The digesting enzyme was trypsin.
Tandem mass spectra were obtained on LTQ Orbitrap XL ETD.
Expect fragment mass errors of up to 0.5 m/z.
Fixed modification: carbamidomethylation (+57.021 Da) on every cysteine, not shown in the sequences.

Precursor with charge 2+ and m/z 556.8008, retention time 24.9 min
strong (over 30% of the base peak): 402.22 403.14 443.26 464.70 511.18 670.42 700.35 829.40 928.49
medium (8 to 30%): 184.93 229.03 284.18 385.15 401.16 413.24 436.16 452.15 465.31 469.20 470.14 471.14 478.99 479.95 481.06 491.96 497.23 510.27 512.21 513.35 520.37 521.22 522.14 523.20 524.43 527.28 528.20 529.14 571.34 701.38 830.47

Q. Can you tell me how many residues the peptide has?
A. It contains 10 residues.

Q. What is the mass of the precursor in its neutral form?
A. M = (m/z − 1.00728) × 2 = 1111.587 Da.

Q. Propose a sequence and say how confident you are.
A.
1. LAVEEQPQAK (confidence 99%)

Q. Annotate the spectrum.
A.
ion	m/z
y8++	464.70
y4+	443.26
y6+	700.35
y7+	829.40
y8+	928.49
b6+	670.42
y5+	571.34
a4+	385.15
b3+	284.18
y6+ isotope	701.38
y7+ isotope	830.47
b4+	413.24

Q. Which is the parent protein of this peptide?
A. Uncharacterized protein (TCDM_02519, V5BLG8), residues 185 to 194.

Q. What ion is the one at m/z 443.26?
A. For m/z 443.26, the assignment is y4+: the last 4 residues (PQAK), charge 1+.

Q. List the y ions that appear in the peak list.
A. y4, y5, y6, y7 and y8.

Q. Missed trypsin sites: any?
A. None were missed.